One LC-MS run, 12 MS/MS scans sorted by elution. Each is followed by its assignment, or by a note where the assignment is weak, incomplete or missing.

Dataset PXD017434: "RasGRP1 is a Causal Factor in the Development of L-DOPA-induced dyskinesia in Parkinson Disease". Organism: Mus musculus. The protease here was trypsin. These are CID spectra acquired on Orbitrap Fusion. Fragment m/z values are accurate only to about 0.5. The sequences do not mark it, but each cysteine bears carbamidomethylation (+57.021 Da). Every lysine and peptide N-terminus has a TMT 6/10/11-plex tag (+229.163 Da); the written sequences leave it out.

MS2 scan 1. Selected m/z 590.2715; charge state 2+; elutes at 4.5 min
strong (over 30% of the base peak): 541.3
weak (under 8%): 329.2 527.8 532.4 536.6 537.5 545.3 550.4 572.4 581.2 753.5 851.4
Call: S(ph)HTSEGPR [0.50]; SHT(ph)SEGPR [0.35]; another sequence or form [0.15]
Fragment assignments under the best match: y3 +GPR (329.2) | y5 +SE (545.3) | b5 (851.4) | b3-H3PO4 (537.5) | b5-H3PO4 (753.5) | precursor-H3PO4^2+ (541.3) | precursor-H2O^2+ (581.2)

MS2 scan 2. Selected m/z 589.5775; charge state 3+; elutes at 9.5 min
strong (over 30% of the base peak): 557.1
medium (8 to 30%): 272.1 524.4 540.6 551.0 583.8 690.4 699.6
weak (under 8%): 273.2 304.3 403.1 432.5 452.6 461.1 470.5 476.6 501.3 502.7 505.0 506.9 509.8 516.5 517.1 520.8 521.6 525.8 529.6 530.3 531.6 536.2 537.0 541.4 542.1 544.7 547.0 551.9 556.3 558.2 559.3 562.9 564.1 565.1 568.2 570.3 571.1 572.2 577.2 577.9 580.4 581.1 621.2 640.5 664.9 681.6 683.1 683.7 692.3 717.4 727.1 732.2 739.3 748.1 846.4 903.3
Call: NEEDEGHSNSS(ph)PR [0.95]
Fragment assignments: y2 +PR (272.1) | y8^2+ (461.1) | y9^2+ +E (525.8) | b4 (717.4) | b5 +E (846.4) | b7^2+ +GH (520.8) | b9^2+ +SN (621.2) | b11-H3PO4^2+ (699.6) | precursor-H3PO4^3+ (557.1)

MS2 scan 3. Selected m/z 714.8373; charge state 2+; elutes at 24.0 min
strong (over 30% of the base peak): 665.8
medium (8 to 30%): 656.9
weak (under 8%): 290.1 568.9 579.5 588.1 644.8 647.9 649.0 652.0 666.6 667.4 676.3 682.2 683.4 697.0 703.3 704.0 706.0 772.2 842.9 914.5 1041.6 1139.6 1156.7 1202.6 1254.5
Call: RES(ph)VVSGDDR [0.90]; RESVVS(ph)GDDR [0.10]
Fragment assignments under the best match: y2 +DR (290.1) | b3 +RES(ph) (682.2) | b8 (1139.6) | b9 +D (1254.5) | b4-H3PO4 (683.4) | b8-H3PO4 (1041.6) | b9-H3PO4 (1156.7) | precursor-H3PO4^2+ (665.8) | precursor-H2O^2+ (706.0)

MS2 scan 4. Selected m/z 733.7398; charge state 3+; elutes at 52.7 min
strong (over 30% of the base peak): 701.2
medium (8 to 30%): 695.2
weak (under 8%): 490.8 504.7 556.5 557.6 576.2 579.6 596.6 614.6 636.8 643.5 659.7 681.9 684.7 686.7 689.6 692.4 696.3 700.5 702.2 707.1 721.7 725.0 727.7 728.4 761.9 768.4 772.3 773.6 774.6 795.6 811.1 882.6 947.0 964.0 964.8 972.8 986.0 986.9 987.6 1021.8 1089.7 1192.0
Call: TRS(ph)PEQPGTKPPLPR [0.85]; T(ph)RSPEQPGTKPPLPR [0.05]
Fragment assignments under the best match: y5 (579.6) | y9^2+ (596.6) | y12^2+ +PEQ (773.6) | b3-H3PO4 (556.5) | precursor-H3PO4^3+ (701.2) | b3-H3PO4 13C (557.6)

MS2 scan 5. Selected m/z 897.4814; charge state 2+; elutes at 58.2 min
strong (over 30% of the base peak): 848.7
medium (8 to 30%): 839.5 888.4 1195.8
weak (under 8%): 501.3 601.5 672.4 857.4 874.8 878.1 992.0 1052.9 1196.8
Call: EIEAPKS(ph)PGTAR [0.90]
Fragment assignments: y5 (501.3) | b3 +EIE (601.5) | b4 +A (672.4) | b7-H3PO4 (1195.8) | precursor-H3PO4^2+ (848.7) | precursor-H2O^2+ (888.4) | b7-H3PO4 13C (1196.8)

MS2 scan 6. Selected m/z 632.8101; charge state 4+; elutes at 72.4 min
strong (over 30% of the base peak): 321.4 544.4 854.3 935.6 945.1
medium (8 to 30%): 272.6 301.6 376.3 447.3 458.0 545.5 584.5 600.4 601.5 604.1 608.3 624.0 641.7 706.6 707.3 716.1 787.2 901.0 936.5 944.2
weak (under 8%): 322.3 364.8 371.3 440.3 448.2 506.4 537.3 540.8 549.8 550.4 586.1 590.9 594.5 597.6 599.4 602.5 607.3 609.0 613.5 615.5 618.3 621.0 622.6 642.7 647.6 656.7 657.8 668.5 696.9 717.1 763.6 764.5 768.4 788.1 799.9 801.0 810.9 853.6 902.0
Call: RSSQPS(ph)PT(ph)TVPASDSPPAK [0.30]; RSSQPS(ph)PTT(ph)VPASDSPPAK [0.25]; RSS(ph)QPS(ph)PTTVPASDSPPAK [0.15]; RS(ph)SQPS(ph)PTTVPASDSPPAK [0.10]; another sequence or form [0.20]
Fragment assignments under the best match: y1 +K (376.3) | y2 +A (447.3) | y3 +P (544.4) | y3^2+ (272.6) | y4^2+ +P (321.4) | y9^2+ (549.8) | y10^2+ +V (599.4) | b10^2+ (716.1) | b11^2+ +P (764.5) | b12^2+ +A (799.9) | b14^2+ +SD (901.0) | b5-NH3 (768.4) | b6-H3PO4 (854.3) | y4 or y11-NH3^2+ (641.7) | b16-H3PO4^2+ or b15^2+ (944.2) | precursor-H3PO4^4+ (608.3) | y2 13C (448.2) | y3 13C (545.5)

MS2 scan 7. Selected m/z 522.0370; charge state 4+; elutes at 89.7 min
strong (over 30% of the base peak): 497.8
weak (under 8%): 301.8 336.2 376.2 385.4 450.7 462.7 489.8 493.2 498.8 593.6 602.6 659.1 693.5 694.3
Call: VVKEDGVMS(ph)PEK [0.90]
Fragment assignments: y3^2+ +PEK (301.8) | y5^2+ +MS(ph) (450.7) | b7^2+ (593.6) | b8^2+ +M (659.1) | b9-H3PO4^2+ (693.5) | precursor-H3PO4^4+ (497.8)

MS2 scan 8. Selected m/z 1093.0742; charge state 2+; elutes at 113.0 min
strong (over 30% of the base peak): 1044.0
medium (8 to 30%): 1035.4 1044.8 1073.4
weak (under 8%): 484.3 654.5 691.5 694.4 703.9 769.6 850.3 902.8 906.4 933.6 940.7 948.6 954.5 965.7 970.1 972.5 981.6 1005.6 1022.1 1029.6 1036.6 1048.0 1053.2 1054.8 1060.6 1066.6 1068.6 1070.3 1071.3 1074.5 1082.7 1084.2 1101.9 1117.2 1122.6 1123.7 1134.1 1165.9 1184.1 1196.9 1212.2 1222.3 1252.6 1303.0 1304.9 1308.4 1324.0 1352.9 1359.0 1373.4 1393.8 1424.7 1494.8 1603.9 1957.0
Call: QGS(ph)PTKDIEIQFQR [0.90]
Fragment assignments: y7 (933.6) | y11 (1603.9) | b7 (1252.6) | b3-H3PO4 (484.3) | precursor-H3PO4^2+ (1044.0) | precursor-H2O^2+ (1084.2)

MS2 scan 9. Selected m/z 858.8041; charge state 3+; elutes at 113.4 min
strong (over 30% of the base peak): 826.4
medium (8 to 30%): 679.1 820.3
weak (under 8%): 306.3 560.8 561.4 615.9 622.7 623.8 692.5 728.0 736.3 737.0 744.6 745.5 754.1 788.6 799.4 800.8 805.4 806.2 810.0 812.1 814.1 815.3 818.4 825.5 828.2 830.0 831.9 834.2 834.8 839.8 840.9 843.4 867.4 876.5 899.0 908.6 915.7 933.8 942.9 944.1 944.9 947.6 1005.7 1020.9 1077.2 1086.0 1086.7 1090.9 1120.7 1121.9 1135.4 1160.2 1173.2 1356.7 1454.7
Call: AAYLKDGS(ph)KEPIVEMR [0.90]
Fragment assignments: y6 (744.6) | b6 (1120.7) | b6^2+ (560.8) | b14^2+ (1135.4) | b15^3+ +M (800.8) | y10-H3PO4^2+ (679.1) | b14-H3PO4^2+ (1086.0) | precursor-H3PO4^3+ (826.4) | b6 13C (1121.9)

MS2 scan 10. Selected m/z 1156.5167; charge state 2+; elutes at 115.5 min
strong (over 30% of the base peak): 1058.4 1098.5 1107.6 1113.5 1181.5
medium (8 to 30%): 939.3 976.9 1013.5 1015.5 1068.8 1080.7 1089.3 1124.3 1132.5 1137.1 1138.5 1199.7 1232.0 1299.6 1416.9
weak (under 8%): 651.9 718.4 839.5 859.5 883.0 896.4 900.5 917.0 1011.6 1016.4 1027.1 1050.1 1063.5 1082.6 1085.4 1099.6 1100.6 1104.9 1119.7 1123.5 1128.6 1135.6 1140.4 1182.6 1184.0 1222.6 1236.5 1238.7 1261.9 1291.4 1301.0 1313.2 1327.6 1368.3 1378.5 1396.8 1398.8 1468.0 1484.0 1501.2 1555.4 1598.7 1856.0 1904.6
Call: TS(ph)SESIVSVPASSTSGS(ph)PSR [0.20]; TSS(ph)ESIVSVPASSTSGS(ph)PSR [0.15]; T(ph)SSESIVSVPASSTSGS(ph)PSR [0.10]; another sequence or form [0.55]
Fragment assignments under the best match: y11 (1113.5) | y13 +SV (1299.6) | y14 +V (1398.8) | y16 +SI (1598.7) | b7 (1013.5) | b8 +S (1100.6) | b9 +V (1199.7) | y11-H3PO4 (1015.5) | b6-H2O (896.4) | b8-H2O (1082.6) | b9-H2O (1181.5) | b17-H3PO4 (1856.0) | precursor-H3PO4^2+ (1107.6) | b9-H2O 13C (1182.6)

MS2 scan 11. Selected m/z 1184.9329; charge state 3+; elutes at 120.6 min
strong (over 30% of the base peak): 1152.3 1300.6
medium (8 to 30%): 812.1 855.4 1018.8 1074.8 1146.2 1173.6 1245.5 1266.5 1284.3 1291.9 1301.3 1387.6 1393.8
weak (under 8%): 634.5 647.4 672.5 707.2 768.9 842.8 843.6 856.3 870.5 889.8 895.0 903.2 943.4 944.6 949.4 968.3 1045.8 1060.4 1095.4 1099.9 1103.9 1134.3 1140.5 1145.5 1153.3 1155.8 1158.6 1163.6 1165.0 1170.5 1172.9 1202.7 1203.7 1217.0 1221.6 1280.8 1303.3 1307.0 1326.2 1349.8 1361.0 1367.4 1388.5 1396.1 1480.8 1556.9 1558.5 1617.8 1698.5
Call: LTVENS(ph)PKQETGITEGQGPVGEEEEK [0.90]
Fragment assignments: y3 +EEK (634.5) | y6 +GEE (949.4) | y8 +PV (1145.5) | y9 +G (1202.7) | y11 +GQ (1387.6) | y13 +TE (1617.8) | y20^2+ (1300.6) | b4 (672.5) | b14^2+ (1018.8) | y20-H2O^2+ (1291.9) | y25-H3PO4^2+ (1556.9) | b6-H3PO4 (855.4) | b15-H2O^2+ (1074.8) | b18-H3PO4^2+ (1155.8) | precursor-H3PO4^3+ (1152.3) | b6-H3PO4 13C (856.3) | y11 13C (1388.5)

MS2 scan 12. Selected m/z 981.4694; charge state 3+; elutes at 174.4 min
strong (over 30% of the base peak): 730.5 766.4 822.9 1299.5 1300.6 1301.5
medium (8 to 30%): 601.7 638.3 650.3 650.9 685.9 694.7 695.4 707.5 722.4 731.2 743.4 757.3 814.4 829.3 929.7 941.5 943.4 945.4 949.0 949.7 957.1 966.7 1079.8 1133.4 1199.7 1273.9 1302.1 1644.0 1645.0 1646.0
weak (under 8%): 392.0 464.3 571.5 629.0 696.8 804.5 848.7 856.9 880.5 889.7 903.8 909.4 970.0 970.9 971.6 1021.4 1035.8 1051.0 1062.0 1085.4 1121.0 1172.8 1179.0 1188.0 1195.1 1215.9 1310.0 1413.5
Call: EPTSVSDSENIAAIPS(ph)PVTS(ph)PVLSR [0.60]; EPTSVSDSENIAAIPS(ph)PVT(ph)SPVLSR [0.10]; EPTSVSDSENIAAIPS(ph)PVTSPVLS(ph)R [0.10]; EPTSVSDSENIAAIPSPVT(ph)S(ph)PVLSR [0.05]; another sequence or form [0.15]
Fragment assignments under the best match: y5 (571.5) | y11 (1299.5) | y11^2+ (650.3) | b5 (743.4) | b7 +SD (945.4) | b10^2+ +SEN (638.3) | b12^2+ +IA (730.5) | b14 +AI (1644.0) | b14^2+ (822.9) | y23-H3PO4^2+ (1195.1) | a9 (1133.4) | y10^2+ or y11-H3PO4^2+ (601.7) | precursor-H3PO4^3+ (949.0) | b14 13C (1645.0)